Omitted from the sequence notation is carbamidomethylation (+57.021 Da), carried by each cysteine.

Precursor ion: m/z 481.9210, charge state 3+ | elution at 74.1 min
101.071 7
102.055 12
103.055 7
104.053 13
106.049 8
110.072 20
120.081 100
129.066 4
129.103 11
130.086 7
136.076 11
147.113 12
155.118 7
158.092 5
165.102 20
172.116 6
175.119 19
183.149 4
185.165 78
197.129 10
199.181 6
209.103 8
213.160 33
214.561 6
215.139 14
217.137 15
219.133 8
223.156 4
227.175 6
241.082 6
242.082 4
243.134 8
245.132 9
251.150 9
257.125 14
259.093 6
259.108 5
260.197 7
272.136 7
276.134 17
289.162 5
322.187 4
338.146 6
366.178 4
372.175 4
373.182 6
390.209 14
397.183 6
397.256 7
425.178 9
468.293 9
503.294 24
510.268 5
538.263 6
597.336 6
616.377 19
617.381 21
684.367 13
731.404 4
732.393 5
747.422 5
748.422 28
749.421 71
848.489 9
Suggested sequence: FQLEELSEAHLK - very strong
Calculated monoisotopic mass: 1442.7405 Da
Mass error: +0.4 ppm
Backbone bonds with an ion: 7 of 11
Ions assigned:
120.081,imm F
110.072,imm H
276.134,b2
390.209,y10³⁺
684.367,y6
102.055,imm E
147.113,y1
129.103,y1-H2O
468.293,y4
425.178,int SEAH
260.197,y2
397.256,y3
101.071,imm Q
130.086,y1-NH3
338.146,int EAH
597.336,y5
259.108,b2-NH3
322.187,int AHL
372.175,int LEE

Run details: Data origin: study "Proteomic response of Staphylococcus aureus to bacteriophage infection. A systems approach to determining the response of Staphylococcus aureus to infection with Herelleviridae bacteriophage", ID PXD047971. The specimen is from Staphylococcus aureus. Conditions of this sample: strain: SA191REV (sequence type 239); material: cells; medium: LB. The peptides come from proteins digested with trypsin. Mass spectrometer used: Q Exactive HF.